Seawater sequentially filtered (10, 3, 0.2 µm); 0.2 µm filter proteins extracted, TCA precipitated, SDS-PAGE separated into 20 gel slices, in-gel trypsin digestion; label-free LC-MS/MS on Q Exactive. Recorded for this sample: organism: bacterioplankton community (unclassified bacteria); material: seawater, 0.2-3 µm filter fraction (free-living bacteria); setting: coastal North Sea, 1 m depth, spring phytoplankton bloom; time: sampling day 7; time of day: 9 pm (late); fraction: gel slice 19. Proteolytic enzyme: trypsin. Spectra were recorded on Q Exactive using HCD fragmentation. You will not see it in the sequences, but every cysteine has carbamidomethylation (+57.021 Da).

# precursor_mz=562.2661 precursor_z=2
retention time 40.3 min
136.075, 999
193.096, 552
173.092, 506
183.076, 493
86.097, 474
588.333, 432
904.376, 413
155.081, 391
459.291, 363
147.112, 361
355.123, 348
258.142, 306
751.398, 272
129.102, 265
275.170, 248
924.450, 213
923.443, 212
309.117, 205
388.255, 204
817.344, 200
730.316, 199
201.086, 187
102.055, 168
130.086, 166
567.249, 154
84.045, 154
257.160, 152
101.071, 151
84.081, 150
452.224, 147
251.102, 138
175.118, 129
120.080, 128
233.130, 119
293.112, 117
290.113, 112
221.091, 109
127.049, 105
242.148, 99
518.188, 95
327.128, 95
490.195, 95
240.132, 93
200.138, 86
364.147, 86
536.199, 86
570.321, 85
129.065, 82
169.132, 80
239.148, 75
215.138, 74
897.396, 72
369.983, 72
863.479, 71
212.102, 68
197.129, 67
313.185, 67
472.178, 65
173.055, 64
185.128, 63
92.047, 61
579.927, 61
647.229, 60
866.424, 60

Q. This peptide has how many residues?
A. The peptide has 10 residues.

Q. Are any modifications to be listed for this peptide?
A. Nope.

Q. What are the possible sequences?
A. EAGDYEALQK [0.99]

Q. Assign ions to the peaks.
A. 84.05 [imm(E-H2O)] | 84.08 [imm(K-NH3)] | 86.10 [imm(L/I)] | 101.07 [imm(Q)] | 102.06 [a1] | 129.07 [internal AG] | 129.10 [y1-H2O] | 130.09 [y1-NH3] | 136.08 [imm(Y)] | 147.11 [y1] | 173.06 [internal GD] | 173.09 [a2] | 183.08 [b2-H2O] | 185.13 [internal AL] | 201.09 [b2] | 242.15 [internal LQ] | 257.16 [y2-H2O] | 258.14 [y2-NH3] | 275.17 [y2] | 293.11 [internal YE] | 313.19 [internal ALQ] | 355.12 [b4-H2O] | 364.15 [internal YEA] | 388.26 [y3] | 459.29 [y4] | 518.19 [b5-H2O] | 536.20 [b5] | 570.32 [y5-H2O] | 588.33 [y5] | 647.23 [b6-H2O] | 751.40 [y6] | 866.42 [y7] | 923.44 [y8] | 924.45 [y8 iso1]

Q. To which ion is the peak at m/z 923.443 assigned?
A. m/z 923.443 is assigned as y8, that is, the last 8 residues (GDYEALQK), charge 1+.

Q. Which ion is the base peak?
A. The ion imm(Y) accounts for m/z 136.075: the immonium ion of tyrosine.

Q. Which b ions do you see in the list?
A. b2 and b5.